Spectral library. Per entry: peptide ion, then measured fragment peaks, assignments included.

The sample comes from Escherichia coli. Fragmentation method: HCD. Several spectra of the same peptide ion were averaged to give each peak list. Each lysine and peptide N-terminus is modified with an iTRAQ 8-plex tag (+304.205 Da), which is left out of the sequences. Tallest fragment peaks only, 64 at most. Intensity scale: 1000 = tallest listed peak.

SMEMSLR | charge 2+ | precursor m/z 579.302
102.055; I=83 immonium E
104.053; I=137 immonium M
110.072; I=319
136.076; I=111
139.087; I=176
141.094; I=126
141.103; I=144
143.100; I=194
145.100; I=237
145.110; I=119
147.109; I=206
149.117; I=151
156.077; I=81
157.098; I=173
158.081; I=130
158.093; I=180 y1-NH3
159.105; I=163
160.088; I=167
161.111; I=171
162.095; I=185
163.098; I=1000
163.111; I=201
165.099; I=94
165.118; I=238
166.102; I=919
173.128; I=111
175.120; I=778 y1
177.117; I=74
183.150; I=250
201.124; I=74
201.184; I=782
203.184; I=264
205.191; I=294
211.145; I=142
219.080; I=75
219.194; I=634
221.195; I=159
223.202; I=203
251.137; I=97
271.177; I=114 y2-NH3
305.210; I=210 tag ion
323.221; I=352
348.123; I=79
358.208; I=82 y3-NH3
374.233; I=100
392.243; I=148 b1
451.318; I=300
506.277; I=202 y4
522.351; I=77
562.351; I=222
570.296; I=97 parent-H2O(2+)
635.323; I=73 y5
652.327; I=206 b3
766.361; I=90 y6
783.359; I=90 b4
852.383; I=98 b5-H2O
853.392; I=752
870.400; I=97 b5
939.402; I=77
1009.486; I=106
1011.486; I=114
1013.498; I=130
1015.496; I=192
1017.499; I=116
Conf.: 99%

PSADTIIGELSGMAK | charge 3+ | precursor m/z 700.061
101.072; I=154
102.056; I=477 immonium E
104.054; I=209 immonium M
110.072; I=355
129.103; I=114
136.077; I=382
139.087; I=203
141.094; I=169
141.103; I=158
143.101; I=216
145.101; I=285
145.111; I=161
147.110; I=250
149.117; I=209
157.098; I=147
159.093; I=162
161.112; I=145
163.112; I=165
166.103; I=516
169.134; I=127
171.114; I=198
175.120; I=242
187.072; I=286
192.111; I=135
197.130; I=215
201.125; I=173
201.185; I=676
203.185; I=220
205.191; I=286
215.140; I=147
219.195; I=750
221.196; I=189
223.202; I=271
229.120; I=112
240.136; I=186
249.054; I=136
259.095; I=326
267.064; I=109
300.156; I=263 int IGE
305.211; I=398 tag ion
312.158; I=121
323.222; I=319
376.249; I=120
379.704; I=152
388.710; I=299
418.297; I=123
436.246; I=298
445.253; I=142
451.319; I=1000 y1
522.356; I=656 y2
530.305; I=146
653.401; I=174 y3
675.366; I=288 b4
710.419; I=464 y4
758.400; I=313 b5-H2O
776.412; I=577 b5
797.452; I=537 y5
845.469; I=112
861.506; I=118 a6
871.486; I=157 b6-H2O
889.496; I=990 b6
1002.589; I=247 b7
1059.608; I=186 b8
1188.648; I=344 b9
Conf.: 99%

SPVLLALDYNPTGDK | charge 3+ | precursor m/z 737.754
110.072; I=147
136.077; I=924 immonium Y
139.087; I=120
141.094; I=85
141.103; I=69
143.101; I=161
145.101; I=154
145.111; I=101
147.110; I=146
149.117; I=121
157.135; I=128 int LA-CO
163.112; I=61
166.103; I=116
169.134; I=56 int PV-CO
171.114; I=155 int PT-CO
175.120; I=86
185.130; I=181 int LA
197.130; I=68 int PV
199.109; I=106 int PT
201.184; I=328
203.185; I=101
205.192; I=133
219.195; I=329
221.196; I=97
223.202; I=130
227.177; I=57 int LL
229.120; I=75 int LD
236.147; I=58
251.104; I=164 int DY-CO
259.095; I=116
278.115; I=96 int YN
279.098; I=106 int DY
294.687; I=61
300.157; I=146 int ALD
305.211; I=225 tag ion
310.214; I=62 int PVL
351.229; I=374
371.158; I=74 int PTGD
374.233; I=231
392.244; I=513 b1
407.772; I=357
411.238; I=282 y5(2+)
413.241; I=82 int LALD
418.296; I=87
443.291; I=187
451.235; I=67
451.318; I=548 y1
560.372; I=73 a3
566.346; I=104 y2
588.367; I=665 b3
623.368; I=383 y3
673.457; I=84 a4
700.450; I=56
701.452; I=1000 b4
724.416; I=242 y4
734.401; I=75
803.459; I=97 y5-H2O
814.539; I=382 b5
821.469; I=687 y5
885.575; I=380 b6
935.511; I=115 y6
946.485; I=56
998.660; I=60 b7
1113.688; I=260 b8
Conf.: 99%